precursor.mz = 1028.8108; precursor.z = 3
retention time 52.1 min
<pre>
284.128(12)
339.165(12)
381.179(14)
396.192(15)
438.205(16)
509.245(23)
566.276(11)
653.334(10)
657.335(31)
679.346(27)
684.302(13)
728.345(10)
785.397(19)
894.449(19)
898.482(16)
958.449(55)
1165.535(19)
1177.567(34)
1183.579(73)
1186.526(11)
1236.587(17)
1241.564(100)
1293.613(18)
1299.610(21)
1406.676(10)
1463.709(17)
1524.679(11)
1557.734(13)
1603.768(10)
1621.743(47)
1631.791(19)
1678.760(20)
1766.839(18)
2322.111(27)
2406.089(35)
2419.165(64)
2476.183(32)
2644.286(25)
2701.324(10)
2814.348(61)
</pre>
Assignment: GLP(+15.99)GPP(+15.99)GAP(+15.99)GPQGFQGPPGEPGEP(+15.99)GASGPMGP(+15.99)R
Estimated confidence: doubtful, 30%
Other candidates: something else (leaning, 70%)
Neutral mass: 3083.411 Da
Identified fragments: internal PGE 284.128, internal P(+15.99)GPP(+15.99) 381.179, internal P(+15.99)GPQ 396.192, b8 679.346, y10 958.449, y13 1241.564, b15 1406.676, b16 1463.709, y16 1524.679, y17 1621.743, y18 1678.760, y25 2406.089

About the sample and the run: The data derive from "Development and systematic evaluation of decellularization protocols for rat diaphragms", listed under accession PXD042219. Sample source (organism): Rattus norvegicus. Digestion: trypsin. The instrument in this experiment was impact II.